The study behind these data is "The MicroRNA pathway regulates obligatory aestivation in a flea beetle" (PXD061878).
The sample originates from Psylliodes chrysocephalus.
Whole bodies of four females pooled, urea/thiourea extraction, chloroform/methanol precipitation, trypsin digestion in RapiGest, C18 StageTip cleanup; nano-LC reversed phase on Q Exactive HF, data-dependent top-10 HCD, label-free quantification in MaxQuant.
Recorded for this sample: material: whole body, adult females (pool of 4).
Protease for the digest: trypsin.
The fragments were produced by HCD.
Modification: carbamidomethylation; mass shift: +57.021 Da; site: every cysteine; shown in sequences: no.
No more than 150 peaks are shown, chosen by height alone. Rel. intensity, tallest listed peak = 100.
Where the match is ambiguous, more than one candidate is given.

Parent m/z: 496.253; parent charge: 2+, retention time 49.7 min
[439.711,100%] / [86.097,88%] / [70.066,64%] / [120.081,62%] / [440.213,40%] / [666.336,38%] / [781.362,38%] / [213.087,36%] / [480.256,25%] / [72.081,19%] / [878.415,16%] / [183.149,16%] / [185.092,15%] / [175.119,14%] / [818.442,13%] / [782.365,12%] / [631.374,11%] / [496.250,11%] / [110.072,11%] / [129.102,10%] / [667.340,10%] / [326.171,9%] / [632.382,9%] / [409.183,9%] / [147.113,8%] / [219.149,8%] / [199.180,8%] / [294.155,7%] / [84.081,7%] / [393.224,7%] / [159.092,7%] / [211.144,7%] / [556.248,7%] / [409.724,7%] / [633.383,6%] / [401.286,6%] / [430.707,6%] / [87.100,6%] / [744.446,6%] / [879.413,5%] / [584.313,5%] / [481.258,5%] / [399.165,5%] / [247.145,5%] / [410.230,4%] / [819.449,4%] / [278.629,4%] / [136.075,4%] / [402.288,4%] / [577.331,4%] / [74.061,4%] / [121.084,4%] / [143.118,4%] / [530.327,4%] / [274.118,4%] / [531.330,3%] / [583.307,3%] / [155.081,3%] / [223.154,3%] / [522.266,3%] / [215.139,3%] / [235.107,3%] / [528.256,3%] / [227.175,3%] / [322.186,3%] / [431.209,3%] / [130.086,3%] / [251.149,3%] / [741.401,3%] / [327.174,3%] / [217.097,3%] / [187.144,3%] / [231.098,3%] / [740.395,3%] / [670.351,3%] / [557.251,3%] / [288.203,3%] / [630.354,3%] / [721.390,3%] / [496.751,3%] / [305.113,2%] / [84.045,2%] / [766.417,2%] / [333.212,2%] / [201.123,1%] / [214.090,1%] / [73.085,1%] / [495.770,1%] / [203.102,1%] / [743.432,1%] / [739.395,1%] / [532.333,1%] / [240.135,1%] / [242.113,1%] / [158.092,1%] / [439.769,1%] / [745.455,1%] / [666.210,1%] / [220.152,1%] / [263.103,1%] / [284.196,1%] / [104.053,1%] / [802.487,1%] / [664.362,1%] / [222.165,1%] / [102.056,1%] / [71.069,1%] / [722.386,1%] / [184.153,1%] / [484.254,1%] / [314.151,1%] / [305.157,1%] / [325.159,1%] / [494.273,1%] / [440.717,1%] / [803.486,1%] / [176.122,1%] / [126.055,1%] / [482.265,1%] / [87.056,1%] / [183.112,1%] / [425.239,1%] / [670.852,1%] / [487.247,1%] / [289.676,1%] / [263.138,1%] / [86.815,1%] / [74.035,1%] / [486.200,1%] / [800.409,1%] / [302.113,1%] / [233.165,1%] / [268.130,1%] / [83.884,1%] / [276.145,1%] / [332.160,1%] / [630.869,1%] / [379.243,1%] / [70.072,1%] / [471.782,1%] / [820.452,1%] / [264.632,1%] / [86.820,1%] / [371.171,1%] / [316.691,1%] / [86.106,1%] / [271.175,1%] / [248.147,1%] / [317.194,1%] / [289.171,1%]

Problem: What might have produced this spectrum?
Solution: LPDWSAFR
Match probability: 0.99

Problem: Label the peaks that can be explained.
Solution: 175.119 y1 | 322.186 y2 | 393.224 y3 | 480.256 y4 | 666.336 y5 | 781.362 y6 | 878.415 y7 | 439.711 y7++ | 211.144 b2 | 326.171 b3 | 158.092 y1-NH3 | 305.157 y2-NH3 | 325.159 y5-NH3++ | 430.707 y7-H2O++ | 183.149 a2 | 487.247 prec-H2O++ | 496.250 prec++ | 185.092 internal-PD-CO | 213.087 internal-PD | 274.118 internal-WS | 302.113 internal-DW | 399.165 internal-PDW | 486.200 internal-PDWS | 70.066 immonium P | 86.097 immonium L/I | 120.081 immonium F | 159.092 immonium W | 71.069 immonium P M+1 | 121.084 immonium F M+1 | 176.122 y1 M+1 | 184.153 a2 M+1 | 214.090 internal-PD M+1 | 327.174 b3 M+1 | 431.209 y7-H2O++ M+1 | 440.213 y7++ M+1 | 440.717 y7++ M+2 | 481.258 y4 M+1 | 482.265 y4 M+2 | 496.751 prec++ M+1 | 667.340 y5 M+1 | 782.365 y6 M+1 | 879.413 y7 M+1
Apparently also in the isolation window: KEPLDVGITEIIR, charge 3, m/z 494.96; its peaks: 288.203 y2 | 401.286 y3 | 530.327 y4 | 583.307 b5 | 631.374 y5 | 739.395 b7